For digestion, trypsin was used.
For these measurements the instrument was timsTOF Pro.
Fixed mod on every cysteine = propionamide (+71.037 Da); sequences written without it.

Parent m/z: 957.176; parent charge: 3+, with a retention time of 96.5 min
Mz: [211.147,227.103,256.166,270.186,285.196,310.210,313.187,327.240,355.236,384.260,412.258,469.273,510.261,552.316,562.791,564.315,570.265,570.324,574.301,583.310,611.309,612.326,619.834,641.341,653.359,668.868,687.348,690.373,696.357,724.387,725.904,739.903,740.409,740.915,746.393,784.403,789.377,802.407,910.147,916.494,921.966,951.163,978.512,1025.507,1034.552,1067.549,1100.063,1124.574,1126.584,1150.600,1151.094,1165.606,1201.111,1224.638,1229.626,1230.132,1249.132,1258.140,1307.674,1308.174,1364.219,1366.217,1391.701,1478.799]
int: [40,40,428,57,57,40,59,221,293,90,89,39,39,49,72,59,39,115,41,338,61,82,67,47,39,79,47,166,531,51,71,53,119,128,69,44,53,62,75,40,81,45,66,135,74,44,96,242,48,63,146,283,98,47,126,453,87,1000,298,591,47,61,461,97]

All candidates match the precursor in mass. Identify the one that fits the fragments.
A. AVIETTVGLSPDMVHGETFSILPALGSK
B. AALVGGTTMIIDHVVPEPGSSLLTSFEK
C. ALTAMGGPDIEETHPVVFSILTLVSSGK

Answer: B

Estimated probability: 0.99
Peak labels: 510.261 -> y4, 611.309 -> y5, 724.387 -> y6, 1165.606 -> y11, 583.310 -> y11^2, 1391.701 -> y13, 696.357 -> y13^2, 1034.552 -> y19^2, 1100.063 -> y20^2, 1150.600 -> y21^2, 1201.111 -> y22^2, 1229.626 -> y23^2, 1258.140 -> y24^2, 1307.674 -> y25^2, 1364.219 -> y26^2, 256.166 -> b3, 355.236 -> b4, 412.258 -> b5, 469.273 -> b6, 570.324 -> b7, 802.407 -> b9, 690.373 -> b14^2, 1478.799 -> b15, 739.903 -> b15^2, 574.301 -> y11-H2O^2, 687.348 -> y13-H2O^2, 1249.132 -> y24-H2O^2, 552.316 -> b7-H2O, 653.359 -> b8-H2O, 784.403 -> b9-H2O, 327.240 -> a4, 384.260 -> a5, 951.163 -> p-H2O^3, 227.103 -> PE internal, 1151.094 -> y21^2 iso1, 1308.174 -> y25^2 iso1